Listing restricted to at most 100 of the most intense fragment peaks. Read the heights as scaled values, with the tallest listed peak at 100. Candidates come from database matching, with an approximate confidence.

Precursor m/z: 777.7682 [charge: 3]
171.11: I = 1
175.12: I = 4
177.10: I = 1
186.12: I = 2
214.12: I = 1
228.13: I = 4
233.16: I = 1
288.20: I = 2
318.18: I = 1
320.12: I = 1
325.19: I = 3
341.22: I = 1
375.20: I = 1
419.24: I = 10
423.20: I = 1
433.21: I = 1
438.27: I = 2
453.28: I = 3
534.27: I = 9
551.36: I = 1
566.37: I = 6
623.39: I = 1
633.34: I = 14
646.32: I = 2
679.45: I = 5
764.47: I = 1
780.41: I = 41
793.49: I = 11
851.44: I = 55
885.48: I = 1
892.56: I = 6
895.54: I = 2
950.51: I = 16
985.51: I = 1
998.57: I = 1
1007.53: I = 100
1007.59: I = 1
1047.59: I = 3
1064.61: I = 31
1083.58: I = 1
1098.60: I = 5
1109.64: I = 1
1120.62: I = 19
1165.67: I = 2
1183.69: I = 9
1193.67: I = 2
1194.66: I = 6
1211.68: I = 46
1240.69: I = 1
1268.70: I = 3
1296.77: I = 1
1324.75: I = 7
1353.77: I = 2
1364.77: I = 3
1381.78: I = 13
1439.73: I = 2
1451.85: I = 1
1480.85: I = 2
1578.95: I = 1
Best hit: KPNLILNVDGFIGVAFVDMLR 0.99
Modifications: none; Chemical formula: C108H175N27O28S; Monoisotopic mass: 2330.2821 Da; Explained intensity: 92%; Cleavages seen: 17 of 20; Precursor neutral mass: 2330.283 Da
Assignments: 175.12 -> y1+ | 288.20 -> y2+ | 419.24 -> y3+ | 534.27 -> y4+ | 633.34 -> y5+ | 780.41 -> y6+ | 851.44 -> y7+ | 950.51 -> y8+ | 1007.53 -> y9+ | 1120.62 -> y10+ | 1439.73 -> y13+ | 453.28 -> b4+ | 566.37 -> b5+ | 679.45 -> b6+ | 793.49 -> b7+ | 892.56 -> b8+ | 1007.59 -> b9+ | 1064.61 -> b10+ | 1211.68 -> b11+ | 1324.75 -> b12+ | 1381.78 -> b13+ | 1480.85 -> b14+ | 438.27 -> b8-NH3++ | 1047.59 -> b10-NH3+ | 1193.67 -> b11-H2O+ | 1364.77 -> b13-NH3+ | 1183.69 -> a11+ | 1296.77 -> a12+ | 171.11 -> int(IG) | 186.12 -> int(NV-CO) | 214.12 -> int(NV) | 228.13 -> int(NL) | 318.18 -> int(GFI) | 320.12 -> int(DGF) | 325.19 -> int(PNL) | 341.22 -> int(NLI) | 375.20 -> int(GFIG) | 433.21 -> int(DGFI) | 551.36 -> int(PNLIL)

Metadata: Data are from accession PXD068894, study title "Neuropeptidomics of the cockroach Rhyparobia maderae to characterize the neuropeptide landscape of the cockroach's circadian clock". Sample details: organism: Rhyparobia maderae; material: brain and retrocerebral complex; health: healthy adult male; extract: 50% methanol, 1% formic acid. Digestion was done with trypsin. Data acquired on Q Exactive Plus.